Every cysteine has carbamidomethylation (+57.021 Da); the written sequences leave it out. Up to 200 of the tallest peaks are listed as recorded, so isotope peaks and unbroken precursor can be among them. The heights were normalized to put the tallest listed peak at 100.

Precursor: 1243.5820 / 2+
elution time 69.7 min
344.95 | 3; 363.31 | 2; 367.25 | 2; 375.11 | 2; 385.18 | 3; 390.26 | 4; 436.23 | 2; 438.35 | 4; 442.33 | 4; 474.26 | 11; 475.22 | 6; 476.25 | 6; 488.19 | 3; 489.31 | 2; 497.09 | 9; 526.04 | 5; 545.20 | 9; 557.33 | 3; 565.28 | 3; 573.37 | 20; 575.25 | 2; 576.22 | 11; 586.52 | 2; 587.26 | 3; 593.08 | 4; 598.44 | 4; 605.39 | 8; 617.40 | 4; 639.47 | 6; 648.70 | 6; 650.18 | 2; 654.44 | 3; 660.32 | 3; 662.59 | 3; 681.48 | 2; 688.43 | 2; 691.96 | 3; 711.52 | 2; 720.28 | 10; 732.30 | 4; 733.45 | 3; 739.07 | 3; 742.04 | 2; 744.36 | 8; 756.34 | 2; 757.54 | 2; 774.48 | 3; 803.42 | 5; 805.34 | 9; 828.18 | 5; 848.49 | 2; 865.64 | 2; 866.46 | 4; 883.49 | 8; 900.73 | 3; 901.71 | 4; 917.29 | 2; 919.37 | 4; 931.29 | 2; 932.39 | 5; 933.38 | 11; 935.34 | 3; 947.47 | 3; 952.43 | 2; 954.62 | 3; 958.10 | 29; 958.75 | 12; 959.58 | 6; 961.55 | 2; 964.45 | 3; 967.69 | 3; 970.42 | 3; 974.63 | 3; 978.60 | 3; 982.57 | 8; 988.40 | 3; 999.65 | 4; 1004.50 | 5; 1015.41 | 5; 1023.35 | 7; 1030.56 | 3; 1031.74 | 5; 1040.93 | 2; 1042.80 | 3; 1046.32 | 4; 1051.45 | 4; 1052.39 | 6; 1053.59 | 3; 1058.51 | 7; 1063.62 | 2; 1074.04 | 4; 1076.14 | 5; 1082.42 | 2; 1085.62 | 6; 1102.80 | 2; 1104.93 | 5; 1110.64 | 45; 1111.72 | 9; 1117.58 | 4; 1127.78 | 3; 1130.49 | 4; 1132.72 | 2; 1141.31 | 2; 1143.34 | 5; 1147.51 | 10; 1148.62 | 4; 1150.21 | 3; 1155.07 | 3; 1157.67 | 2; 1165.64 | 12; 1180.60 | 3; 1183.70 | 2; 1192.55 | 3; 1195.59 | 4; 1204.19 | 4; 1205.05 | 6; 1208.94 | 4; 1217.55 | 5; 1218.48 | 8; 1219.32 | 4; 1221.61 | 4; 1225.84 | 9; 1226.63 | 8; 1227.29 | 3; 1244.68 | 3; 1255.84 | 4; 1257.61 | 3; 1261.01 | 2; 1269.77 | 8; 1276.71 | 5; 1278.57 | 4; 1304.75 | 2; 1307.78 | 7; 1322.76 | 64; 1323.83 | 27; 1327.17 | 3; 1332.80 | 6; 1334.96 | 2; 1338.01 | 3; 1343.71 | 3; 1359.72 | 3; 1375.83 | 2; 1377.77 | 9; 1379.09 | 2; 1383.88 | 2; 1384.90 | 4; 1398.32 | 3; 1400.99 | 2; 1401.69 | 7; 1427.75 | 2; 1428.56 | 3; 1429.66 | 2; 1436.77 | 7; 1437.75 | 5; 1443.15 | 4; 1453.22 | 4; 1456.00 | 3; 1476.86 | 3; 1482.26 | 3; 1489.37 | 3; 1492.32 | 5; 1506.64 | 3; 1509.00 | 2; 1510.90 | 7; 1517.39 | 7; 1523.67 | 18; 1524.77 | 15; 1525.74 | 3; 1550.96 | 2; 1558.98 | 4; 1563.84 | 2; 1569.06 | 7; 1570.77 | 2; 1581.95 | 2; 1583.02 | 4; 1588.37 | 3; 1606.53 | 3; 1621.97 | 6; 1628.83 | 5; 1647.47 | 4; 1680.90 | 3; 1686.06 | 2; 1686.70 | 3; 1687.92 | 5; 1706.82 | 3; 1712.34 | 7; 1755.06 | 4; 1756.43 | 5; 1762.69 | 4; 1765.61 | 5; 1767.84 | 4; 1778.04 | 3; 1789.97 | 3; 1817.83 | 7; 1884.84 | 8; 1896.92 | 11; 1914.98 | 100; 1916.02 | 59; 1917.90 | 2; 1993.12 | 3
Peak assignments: 605.39: y5, 720.28: y6, 883.49: y7, 982.57: y8, 1053.59: y9, 1110.64: y10, 474.26: b4, 573.37: b5, 1051.45: b9, 1165.64: b10, 866.46: y7-NH3, 1896.92: y17-NH3, 1147.51: b10-H2O, 1359.72: b12-NH3, 1111.72: y10 iso1
Best hit: GMWVVPMYSNPNGAVYDETTVR
Certainty: 0.90
Mods: none | Formula: C110H164N28O34S2 | Calculated mass: 2485.1406 Da | Explained intensity: 14% | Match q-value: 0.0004 | From protein: Aminotransferase (H641_09320, U1GA28) | Protein positions: 178-199 | Organism: Cutibacterium granulosum

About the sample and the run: Source organism: Cutibacterium granulosum DSM 20700. Proteins were proteolysed with trypsin. MS instrument: Orbitrap Fusion Lumos | fragmentation: CID. The fragment scans are low resolution (about ±0.5 m/z).